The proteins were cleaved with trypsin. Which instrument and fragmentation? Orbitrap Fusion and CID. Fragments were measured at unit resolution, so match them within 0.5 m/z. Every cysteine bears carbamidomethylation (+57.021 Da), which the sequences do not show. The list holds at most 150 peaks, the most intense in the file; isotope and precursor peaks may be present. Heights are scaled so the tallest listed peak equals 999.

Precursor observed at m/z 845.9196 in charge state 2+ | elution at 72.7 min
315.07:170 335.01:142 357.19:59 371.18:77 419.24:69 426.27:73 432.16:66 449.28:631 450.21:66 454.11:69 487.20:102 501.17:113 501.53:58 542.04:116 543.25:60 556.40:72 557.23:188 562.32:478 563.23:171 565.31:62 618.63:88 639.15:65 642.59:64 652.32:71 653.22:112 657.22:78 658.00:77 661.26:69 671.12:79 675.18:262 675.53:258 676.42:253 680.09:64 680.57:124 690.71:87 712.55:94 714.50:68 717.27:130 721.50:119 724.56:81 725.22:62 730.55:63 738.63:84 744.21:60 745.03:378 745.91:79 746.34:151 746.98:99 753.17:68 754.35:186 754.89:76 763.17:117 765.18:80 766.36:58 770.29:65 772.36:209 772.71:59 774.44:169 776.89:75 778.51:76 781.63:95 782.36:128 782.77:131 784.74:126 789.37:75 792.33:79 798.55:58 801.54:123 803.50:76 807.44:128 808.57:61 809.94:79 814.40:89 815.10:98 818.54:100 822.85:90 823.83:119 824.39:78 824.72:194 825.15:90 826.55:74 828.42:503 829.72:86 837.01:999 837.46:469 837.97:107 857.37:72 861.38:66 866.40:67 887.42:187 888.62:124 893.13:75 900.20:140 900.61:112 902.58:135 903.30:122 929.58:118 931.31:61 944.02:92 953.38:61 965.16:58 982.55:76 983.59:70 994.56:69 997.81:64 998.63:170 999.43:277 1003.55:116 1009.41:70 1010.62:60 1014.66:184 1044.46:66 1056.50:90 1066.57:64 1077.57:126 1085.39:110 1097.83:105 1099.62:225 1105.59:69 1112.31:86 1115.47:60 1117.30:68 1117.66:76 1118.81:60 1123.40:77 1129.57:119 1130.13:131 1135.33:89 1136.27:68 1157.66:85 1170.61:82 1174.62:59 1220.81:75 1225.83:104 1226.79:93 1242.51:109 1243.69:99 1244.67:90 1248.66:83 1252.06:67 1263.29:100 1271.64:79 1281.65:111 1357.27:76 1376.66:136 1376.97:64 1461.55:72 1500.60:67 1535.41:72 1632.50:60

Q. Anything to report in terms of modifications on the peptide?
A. The answer is no.

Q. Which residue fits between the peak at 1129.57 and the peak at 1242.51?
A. It works out to 112.94, which fits leucine or isoleucine (L/I) (residue mass 113.08).

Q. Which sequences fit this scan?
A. QSVQMNTQVLINCR
Estimated probability: 0.99

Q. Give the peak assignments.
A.
837.01  prec-18^2
449.28  y3
562.32  y4
999.43  b9-17
675.18  y5
772.36  b7-17
557.23  b5-17
563.23  y4 isotope
315.07  b3
774.44  y6
335.01  y2
1376.66  y11
902.58  y7
1129.57  b10
1003.55  y8
1242.51  b11
1243.69  b11 isotope
738.63  y12^2
1248.66  y10
1117.66  y9
789.37  b7
426.27  b4-17
556.40  b5-18
432.16  y3-17
450.21  y3 isotope
1118.81  y9 isotope

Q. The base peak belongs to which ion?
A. The peak at m/z 837.01 is assigned to prec-18^2, which represents the whole peptide after loss of water.

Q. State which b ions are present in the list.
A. b3, b7, b10 and b11.

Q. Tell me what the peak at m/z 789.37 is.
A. The peak at m/z 789.37 is b7: the first 7 residues (QSVQMNT), charge 1+.

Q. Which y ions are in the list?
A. y2, y3, y4, y5, y6, y7, y8, y9, y10, y11 and y12.